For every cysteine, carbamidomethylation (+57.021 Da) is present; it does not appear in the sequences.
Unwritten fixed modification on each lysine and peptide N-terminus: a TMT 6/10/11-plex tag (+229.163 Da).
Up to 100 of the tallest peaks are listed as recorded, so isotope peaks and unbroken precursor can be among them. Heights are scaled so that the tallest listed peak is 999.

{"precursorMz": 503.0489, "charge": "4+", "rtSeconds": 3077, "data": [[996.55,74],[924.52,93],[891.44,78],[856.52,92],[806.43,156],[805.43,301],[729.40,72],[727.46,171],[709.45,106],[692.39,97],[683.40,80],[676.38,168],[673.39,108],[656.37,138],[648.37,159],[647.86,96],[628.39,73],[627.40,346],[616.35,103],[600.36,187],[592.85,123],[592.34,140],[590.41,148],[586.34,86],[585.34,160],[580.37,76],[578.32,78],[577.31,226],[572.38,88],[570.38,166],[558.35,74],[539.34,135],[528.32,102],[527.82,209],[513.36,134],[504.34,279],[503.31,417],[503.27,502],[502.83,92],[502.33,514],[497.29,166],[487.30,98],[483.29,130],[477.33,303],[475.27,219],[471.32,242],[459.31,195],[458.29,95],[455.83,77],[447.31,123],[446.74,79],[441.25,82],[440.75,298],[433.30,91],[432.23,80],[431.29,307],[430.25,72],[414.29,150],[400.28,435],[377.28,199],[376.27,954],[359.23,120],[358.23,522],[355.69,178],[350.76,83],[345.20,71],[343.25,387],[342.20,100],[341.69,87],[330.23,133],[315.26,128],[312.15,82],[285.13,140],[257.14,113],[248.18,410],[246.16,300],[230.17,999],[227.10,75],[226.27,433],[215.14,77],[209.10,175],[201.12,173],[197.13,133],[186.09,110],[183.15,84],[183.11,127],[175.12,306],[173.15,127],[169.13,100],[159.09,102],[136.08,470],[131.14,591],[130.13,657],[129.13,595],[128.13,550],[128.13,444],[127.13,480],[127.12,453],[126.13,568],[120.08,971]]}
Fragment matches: y1 +R = 175.12 | y2 +A = 246.16 | y5 +PLE = 585.34 | y9++ = 527.82 | y10++ +E = 592.34 | y11++ +Q = 656.37 | b1 +L = 343.25 | b2 +G = 400.28 | b3 +I = 513.36 | b4 +G = 570.38 | b5 +G = 627.40 | y8-NH3 = 924.52 | a1 = 315.26 | cleaved tag = 230.17 | reporter ion = 126.13 | reporter ion = 127.12 | reporter ion = 127.13 | reporter ion = 128.13 | reporter ion = 128.13 | reporter ion = 129.13 | reporter ion = 130.13 | reporter ion = 131.14 | y9++ M+1 = 528.32 | y5 M+1 = 586.34 | y10++ M+1 = 592.85
Interpretation: LGIGGAQELSLRPLEAR
Certainty: confident, 99%
Molecular formula: C85[13C]4H154N25[15N]O26
Calculated monoisotopic mass: 2008.1632 Da
Precursor mass error: +1.6 ppm
Cleavages seen: 11 of 16
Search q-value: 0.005
Organism: Homo sapiens
Neutral mass: 2008.166 Da

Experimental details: The sample analysed here came from Homo sapiens. The sample: strain: SaOS-2; material: osteosarcoma cells; tmt mix: MST4 overexpression and empty vector control, three replicates each. Proteins were subjected to digestion with trypsin. Acquired on Orbitrap Fusion with HCD.